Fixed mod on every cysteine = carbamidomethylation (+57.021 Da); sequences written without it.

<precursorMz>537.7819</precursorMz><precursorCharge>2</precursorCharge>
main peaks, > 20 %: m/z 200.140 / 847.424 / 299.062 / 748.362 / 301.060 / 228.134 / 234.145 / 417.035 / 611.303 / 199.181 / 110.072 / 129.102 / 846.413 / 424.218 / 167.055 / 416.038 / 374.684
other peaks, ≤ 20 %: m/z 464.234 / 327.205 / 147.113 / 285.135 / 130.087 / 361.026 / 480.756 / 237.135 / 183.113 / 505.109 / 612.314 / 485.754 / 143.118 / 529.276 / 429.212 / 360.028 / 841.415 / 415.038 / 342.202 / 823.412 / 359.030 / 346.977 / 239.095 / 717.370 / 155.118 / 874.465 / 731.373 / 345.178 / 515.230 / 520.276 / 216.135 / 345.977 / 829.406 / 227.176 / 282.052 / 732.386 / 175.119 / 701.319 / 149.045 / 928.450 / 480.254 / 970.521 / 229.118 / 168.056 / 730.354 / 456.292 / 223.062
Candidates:
1) NLVHFTESK	99%
Mods: none; Elemental formula: C48H75N13O15; Monoisotopic mass: 1073.5506 Da; Mass error: -1.2 ppm; Explained intensity: 55%; Species: Homo sapiens; Order not fixed by the main ion series: T6-E7
Peaks accounted for:
| m/z | ion |
|---|---|
| 200.140 | a(2) |
| 847.424 | y(7) |
| 748.362 | y(6) |
| 228.134 | b(2) |
| 234.145 | y(2) |
| 611.303 | y(5) |
| 110.072 | imm. H |
| 129.102 | y(1)-18 |
| 424.218 | y(7)^2+ |
| 374.684 | y(6)^2+ |
| 464.234 | y(4) |
| 327.205 | b(3) |
| 147.113 | y(1) |
| 285.135 | int HF |
| 130.087 | y(1)-17 |
| 480.756 | y(8)^2+ |
| 237.135 | int VH |
| 841.415 | b(7) |
| 823.412 | b(7)-18 |
| 345.178 | y(3)-18 |
| 216.135 | y(2)-18 |
| 928.450 | b(8) |
| 730.354 | y(6)-18 |

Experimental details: The sample was sourced from Homo sapiens. Precursor fragmentation: HCD.